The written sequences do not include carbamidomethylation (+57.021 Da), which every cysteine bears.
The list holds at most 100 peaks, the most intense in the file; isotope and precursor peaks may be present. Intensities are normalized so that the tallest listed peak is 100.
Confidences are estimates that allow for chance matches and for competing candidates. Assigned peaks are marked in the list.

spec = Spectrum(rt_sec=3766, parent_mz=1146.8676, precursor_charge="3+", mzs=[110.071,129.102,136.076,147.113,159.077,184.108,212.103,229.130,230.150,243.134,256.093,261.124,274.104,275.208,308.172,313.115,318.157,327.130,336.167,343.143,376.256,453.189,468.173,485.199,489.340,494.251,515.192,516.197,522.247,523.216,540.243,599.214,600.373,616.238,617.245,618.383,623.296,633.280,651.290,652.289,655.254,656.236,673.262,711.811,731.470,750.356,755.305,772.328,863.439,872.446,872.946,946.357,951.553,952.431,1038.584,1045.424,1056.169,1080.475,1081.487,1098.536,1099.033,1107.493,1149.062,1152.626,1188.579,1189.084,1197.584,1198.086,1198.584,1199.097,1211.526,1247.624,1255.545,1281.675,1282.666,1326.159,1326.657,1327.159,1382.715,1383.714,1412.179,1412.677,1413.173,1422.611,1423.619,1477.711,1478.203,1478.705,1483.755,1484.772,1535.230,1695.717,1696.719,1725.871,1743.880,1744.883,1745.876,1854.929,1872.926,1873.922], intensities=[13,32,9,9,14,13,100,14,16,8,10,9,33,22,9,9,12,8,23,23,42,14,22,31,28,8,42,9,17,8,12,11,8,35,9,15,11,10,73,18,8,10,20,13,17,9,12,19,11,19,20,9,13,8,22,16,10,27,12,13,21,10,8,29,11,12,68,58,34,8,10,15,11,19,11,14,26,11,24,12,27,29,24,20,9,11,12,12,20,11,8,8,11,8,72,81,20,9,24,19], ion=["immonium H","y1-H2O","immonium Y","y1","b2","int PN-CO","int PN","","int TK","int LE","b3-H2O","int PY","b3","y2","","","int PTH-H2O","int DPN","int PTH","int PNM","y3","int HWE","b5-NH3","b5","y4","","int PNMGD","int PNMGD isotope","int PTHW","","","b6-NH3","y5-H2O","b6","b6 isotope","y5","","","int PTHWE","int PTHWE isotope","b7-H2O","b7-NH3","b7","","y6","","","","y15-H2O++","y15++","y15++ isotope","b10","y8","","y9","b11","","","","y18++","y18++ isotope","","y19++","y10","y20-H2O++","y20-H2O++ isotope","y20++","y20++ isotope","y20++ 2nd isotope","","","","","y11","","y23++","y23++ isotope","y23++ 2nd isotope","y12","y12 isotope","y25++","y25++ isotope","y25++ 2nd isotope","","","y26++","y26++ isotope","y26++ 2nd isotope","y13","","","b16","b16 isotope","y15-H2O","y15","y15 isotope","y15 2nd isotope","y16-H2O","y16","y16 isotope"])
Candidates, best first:
- TGDPNMGDSAVPTHWEPYTTENSGYLEITKK (high)
PTMs: none
Formula: C150H224N38O53S
Mass error: +2.6 ppm
Share of listed intensity explained: 84%
Species: Homo sapiens

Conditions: Source organism: Homo sapiens. Sample details: clinical group: histologically normal; time: adult; material: pancreas; extract: basic reversed-phase peptide fractionation; method: basic reversed-phase fractionation, LTQ Orbitrap Elite; fraction: 09. Proteins were digested with trypsin. Fragmentation | HCD.